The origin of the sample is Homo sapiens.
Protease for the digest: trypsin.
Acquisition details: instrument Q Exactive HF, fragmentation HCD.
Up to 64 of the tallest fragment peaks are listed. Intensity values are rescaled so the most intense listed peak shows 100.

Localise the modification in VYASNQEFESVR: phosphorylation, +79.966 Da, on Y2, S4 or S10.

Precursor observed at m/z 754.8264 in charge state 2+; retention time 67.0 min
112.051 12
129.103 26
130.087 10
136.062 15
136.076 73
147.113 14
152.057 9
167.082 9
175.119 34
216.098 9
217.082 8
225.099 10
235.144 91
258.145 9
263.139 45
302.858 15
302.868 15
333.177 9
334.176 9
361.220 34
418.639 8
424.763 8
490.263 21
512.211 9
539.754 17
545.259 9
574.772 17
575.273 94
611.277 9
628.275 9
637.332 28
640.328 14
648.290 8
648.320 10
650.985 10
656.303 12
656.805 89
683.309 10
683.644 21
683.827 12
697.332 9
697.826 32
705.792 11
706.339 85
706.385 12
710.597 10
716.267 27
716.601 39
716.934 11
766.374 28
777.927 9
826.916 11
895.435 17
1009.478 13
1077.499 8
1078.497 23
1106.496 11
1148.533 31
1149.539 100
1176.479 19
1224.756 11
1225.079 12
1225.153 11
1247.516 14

Looking at b2 at 263.139 and b3 at 334.176, the match is with S4, not with Y2. Ion(s) y3 at 361.220, y5 at 637.332 and y6 at 766.374: match for S4, no match for S10. site: S4 | peptide: VYAS[Phospho]NQEFESVR.

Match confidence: very high
Fragment matches:
| m/z | ion |
|---|---|
| 175.119 | y1 |
| 361.220 | y3 |
| 490.263 | y4 |
| 637.332 | y5 |
| 766.374 | y6 |
| 263.139 | b2 |
| 334.176 | b3 |
| 1077.499 | y9-98 |
| 1148.533 | y10-98 |
| 574.772 | y10-98(2+) |
| 656.303 | y11-98(2+) |
| 235.144 | a2 |
| 136.076 | imm(Y) |